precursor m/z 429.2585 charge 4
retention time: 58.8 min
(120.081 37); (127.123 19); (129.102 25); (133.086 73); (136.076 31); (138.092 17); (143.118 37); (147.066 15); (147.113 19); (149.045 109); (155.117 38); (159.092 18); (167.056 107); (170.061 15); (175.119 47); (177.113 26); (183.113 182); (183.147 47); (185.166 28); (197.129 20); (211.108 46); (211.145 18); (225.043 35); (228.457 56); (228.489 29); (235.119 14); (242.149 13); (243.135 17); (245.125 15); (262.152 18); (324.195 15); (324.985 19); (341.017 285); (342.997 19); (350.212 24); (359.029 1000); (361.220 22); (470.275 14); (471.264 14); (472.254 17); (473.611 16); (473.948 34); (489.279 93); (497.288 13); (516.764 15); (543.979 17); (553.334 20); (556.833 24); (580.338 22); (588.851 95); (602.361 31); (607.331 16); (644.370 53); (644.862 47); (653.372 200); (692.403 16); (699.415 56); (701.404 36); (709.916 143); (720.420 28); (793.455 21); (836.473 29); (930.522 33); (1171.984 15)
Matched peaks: y1 +R = 175.119, y2 +S = 262.152, y3 +V = 361.220, y4 +Q = 489.279, y5 +I = 602.361, y6 +P = 699.415, y6(2+) = 350.212, y7 +H = 836.473, y9(2+) +LR = 553.334, y10(2+) +A = 588.851, y11(2+) +E = 653.372, y12(2+) +L = 709.916, y12(3+) = 473.611, b2 +IT(-h2o) = 197.129, b10(2+) = 556.833, y2-NH3 = 245.125, y4-H2O = 471.264, y4-NH3 = 472.254, y10-NH3(2+) = 580.338, y11-H2O(2+) = 644.370, y11-NH3(2+) = 644.862, y12-NH3(2+) = 701.404, EALR internal = 470.275
Best candidate: IT(-h2o)VLEALRHPIQVSR (85%)
Modifications: dehydration on T2; Chemical formula: C77H132N24O20; Calculated monoisotopic mass: 1713.0050 Da; Precursor mass error: -0.0 ppm; Share of listed intensity explained: 29%; Bond coverage: 12 of 14; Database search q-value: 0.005; Precursor neutral mass: 1713.005 Da

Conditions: Sample organism: Homo sapiens. Sample conditions: strain: HEK-293T; material: nuclear extract; extract: mNeonGreen-Trap immunoprecipitation. Enzyme: trypsin. The measurements used Orbitrap Exploris 480 as the mass spectrometer and HCD for fragmentation.